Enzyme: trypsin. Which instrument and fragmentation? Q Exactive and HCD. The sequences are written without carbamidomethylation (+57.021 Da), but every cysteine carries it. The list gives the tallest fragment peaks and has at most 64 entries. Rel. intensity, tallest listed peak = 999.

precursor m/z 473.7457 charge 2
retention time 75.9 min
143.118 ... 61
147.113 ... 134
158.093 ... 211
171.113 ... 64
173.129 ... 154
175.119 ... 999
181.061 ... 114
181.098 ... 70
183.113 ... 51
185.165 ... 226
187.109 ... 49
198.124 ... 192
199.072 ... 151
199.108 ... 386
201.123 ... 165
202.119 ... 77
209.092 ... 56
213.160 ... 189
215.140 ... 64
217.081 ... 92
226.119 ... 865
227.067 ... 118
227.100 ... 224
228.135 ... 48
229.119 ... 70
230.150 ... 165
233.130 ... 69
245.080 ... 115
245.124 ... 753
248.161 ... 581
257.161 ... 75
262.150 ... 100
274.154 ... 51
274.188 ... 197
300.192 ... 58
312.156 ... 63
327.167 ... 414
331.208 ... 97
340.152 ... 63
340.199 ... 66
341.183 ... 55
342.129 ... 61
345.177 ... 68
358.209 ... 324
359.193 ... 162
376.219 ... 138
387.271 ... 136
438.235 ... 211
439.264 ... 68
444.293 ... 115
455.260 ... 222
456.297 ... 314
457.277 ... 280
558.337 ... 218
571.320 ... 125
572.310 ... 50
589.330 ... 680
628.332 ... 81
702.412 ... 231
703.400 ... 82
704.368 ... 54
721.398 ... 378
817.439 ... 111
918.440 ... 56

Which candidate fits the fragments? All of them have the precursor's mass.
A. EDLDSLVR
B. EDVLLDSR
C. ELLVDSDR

The answer is A.

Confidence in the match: very strong
Peaks accounted for: 175.119 (y1), 274.188 (y2), 387.271 (y3), 589.330 (y5), 702.412 (y6), 817.439 (y7), 245.080 (b2), 158.093 (y1-NH3), 257.161 (y2-NH3), 456.297 (y4-H2O), 457.277 (y4-NH3), 571.320 (y5-H2O), 572.310 (y5-NH3), 227.067 (b2-H2O), 340.152 (b3-H2O), 217.081 (a2), 300.192 (internal SLV)